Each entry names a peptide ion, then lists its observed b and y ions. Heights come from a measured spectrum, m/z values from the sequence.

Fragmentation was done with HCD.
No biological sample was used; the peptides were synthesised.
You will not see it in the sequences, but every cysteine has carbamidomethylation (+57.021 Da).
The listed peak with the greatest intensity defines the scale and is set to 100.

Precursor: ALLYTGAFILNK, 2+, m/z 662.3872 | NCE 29
[147.113,47] = y1
[185.128,100] = b2
[261.156,43] = y2
[298.213,64] = b3
[374.240,18] = y3
[487.324,7] = y4
[619.345,13] = b6
[634.392,7] = y5
[762.451,56] = y7
[837.451,11] = b8
[863.499,89] = y8
[1026.562,71] = y9
[1139.646,27] = y10

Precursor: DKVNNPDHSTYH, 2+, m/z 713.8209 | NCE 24
[156.077,100] = y1
[244.129,17] = b2
[319.140,20] = y2
[343.198,19] = b3
[420.188,9] = y3
[457.241,11] = b4
[507.220,19] = y4
[542.726,5] = y9²⁺
[571.283,21] = b5
[592.260,35] = y10²⁺
[636.286,7] = b11²⁺
[644.279,34] = y5
[656.307,55] = y11²⁺
[783.363,29] = b7
[856.358,60] = y7
[920.422,14] = b8
[970.401,20] = y8
[1007.454,7] = b9
[1084.444,34] = y9
[1108.502,12] = b10
[1183.513,12] = y10
[1271.565,42] = b11

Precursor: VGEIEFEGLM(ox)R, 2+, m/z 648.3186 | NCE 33
[157.097,36] = b2
[175.119,17] = y1
[286.140,100] = b3
[322.154,7] = y2
[384.689,2] = y6²⁺
[399.224,12] = b4
[435.238,5] = y3
[492.260,49] = y4
[505.752,2] = y8²⁺
[528.266,5] = b5
[621.302,35] = y5
[675.335,2] = b6
[768.371,72] = y6
[861.399,1] = b8
[897.413,76] = y7
[1010.498,23] = y8
[1121.518,1] = b10
[1139.540,3] = y9
[1196.562,13] = y10

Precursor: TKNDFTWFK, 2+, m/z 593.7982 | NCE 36
[147.113,71] = y1
[230.150,45] = b2
[294.181,89] = y2
[344.193,16] = b3
[459.220,12] = b4
[480.261,63] = y3
[543.274,17] = y8²⁺
[581.308,37] = y4
[606.288,4] = b5
[707.336,3] = b6
[728.377,33] = y5
[843.404,36] = y6
[957.446,100] = y7
[1085.542,4] = y8